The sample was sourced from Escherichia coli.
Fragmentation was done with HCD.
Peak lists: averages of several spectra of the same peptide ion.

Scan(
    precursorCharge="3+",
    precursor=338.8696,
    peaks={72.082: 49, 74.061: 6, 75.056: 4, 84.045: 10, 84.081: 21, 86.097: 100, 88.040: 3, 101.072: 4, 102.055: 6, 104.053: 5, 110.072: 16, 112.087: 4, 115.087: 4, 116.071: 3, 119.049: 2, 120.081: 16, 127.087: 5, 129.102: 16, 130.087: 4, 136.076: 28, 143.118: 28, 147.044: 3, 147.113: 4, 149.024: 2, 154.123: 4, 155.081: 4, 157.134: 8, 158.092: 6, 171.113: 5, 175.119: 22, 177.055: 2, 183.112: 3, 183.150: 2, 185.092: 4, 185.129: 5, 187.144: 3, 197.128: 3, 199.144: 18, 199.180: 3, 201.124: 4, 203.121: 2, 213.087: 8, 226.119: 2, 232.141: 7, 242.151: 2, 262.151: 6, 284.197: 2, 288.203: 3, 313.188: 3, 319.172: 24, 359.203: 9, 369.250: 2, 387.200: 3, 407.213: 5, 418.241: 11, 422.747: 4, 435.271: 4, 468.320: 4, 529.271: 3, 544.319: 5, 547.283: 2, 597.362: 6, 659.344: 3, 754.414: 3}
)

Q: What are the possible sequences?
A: {"[Propionamide]-AVILEVSGR": 0.99}

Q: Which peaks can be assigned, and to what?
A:
* 86.097 = immonium L/I
* 72.082 = immonium V
* 319.172 = y3
* 175.119 = y1
* 418.241 = y4
* 84.045 = immonium E-H2O
* 232.141 = y2
* 102.055 = immonium E
* 597.362 = b5
* 158.092 = y1-NH3
* 115.087 = a1
* 112.087 = immonium R-NH3
* 468.320 = b4
* 529.271 = y5-H2O
* 242.151 = b2
* 547.283 = y5

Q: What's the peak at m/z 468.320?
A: The peak at m/z 468.320 belongs to b4, i.e. the first 4 residues (AVIL), charge 1+.